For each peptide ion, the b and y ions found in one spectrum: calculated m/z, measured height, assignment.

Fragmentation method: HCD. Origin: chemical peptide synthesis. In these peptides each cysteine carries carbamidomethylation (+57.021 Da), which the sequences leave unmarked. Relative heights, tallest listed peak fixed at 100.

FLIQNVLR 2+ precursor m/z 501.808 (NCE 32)
175.119 10 y1
261.160 44 b2
288.203 6 y2
315.190 2 y5++
371.732 7 y6++
374.244 2 b3
387.271 4 y3
501.314 31 y4
629.373 68 y5
742.457 100 y6
855.541 12 y7

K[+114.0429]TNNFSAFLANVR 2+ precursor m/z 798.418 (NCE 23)
175.119 21 y1
274.187 7 y2
344.193 93 b2
388.230 19 y3
458.236 10 b3
459.267 32 y4
719.347 22 b5
719.420 18 y6
806.379 13 b6
877.489 61 y8
1024.557 35 y9
1137.569 21 b9
1138.600 22 y10
1208.606 10 b10
1252.643 100 y11
1322.649 6 b11
1353.691 10 y12
1421.717 10 b12

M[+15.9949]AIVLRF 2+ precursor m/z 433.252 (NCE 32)
166.086 4 y1
219.080 28 b2
322.187 11 y2
332.164 20 b3
435.271 40 y3
534.340 100 y4
544.316 2 b5
647.424 71 y5
718.461 31 y6